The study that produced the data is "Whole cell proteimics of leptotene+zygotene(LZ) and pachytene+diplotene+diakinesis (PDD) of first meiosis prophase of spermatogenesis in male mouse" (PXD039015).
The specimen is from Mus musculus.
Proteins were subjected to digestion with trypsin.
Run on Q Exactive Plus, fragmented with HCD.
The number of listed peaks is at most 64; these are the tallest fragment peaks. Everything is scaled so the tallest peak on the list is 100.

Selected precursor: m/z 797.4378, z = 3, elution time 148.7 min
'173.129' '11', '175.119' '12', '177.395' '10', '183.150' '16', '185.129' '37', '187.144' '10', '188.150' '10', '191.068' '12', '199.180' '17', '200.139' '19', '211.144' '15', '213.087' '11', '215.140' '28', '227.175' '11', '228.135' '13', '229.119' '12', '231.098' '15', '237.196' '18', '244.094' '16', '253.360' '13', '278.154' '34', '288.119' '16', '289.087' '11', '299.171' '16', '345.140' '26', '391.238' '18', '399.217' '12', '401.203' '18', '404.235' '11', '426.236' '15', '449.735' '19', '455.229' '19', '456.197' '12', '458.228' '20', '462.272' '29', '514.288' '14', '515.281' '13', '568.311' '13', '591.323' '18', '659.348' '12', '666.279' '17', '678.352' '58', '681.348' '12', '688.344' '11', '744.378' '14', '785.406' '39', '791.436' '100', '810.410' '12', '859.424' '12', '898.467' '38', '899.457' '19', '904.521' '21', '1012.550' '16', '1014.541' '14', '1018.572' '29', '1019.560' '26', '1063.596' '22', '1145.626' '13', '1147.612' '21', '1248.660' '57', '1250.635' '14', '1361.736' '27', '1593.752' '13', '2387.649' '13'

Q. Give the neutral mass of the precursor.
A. Mass (neutral) 2389.292 Da, computed as (m/z − 1.00728) × 3.

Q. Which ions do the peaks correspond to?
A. {"278.154": "y2 +MK", "391.238": "y3 +L", "462.272": "y4 +A", "591.323": "y5 +E", "678.352": "y6 +S", "791.436": "y7 +I", "904.521": "y8 +L", "1018.572": "y9 +N", "1147.612": "y10 +E", "1248.660": "y11 +T", "1361.736": "y12 +I", "185.129": "b2 +IA", "299.171": "b3 +N", "744.378": "b8", "455.229": "b5-H2O", "568.311": "b6-H2O", "898.467": "b10-H2O", "899.457": "b10-NH3", "1012.550": "b11-NH3", "187.144": "internal TI-CO", "199.180": "internal II-CO", "200.139": "internal NL-CO", "213.087": "internal TE-H2O", "215.140": "internal TI", "227.175": "internal II", "228.135": "internal NL", "231.098": "internal TE", "244.094": "internal EN", "288.119": "internal SEA", "345.140": "internal TEN", "401.203": "internal ISEA", "458.228": "internal ITEN"}

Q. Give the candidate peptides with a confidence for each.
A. IANSSLGTATIITENLISEALMK, 99%

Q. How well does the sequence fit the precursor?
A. m/z calculated: 797.4331. Resulting error: +5.9 ppm.

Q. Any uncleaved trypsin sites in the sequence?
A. Zero missed sites.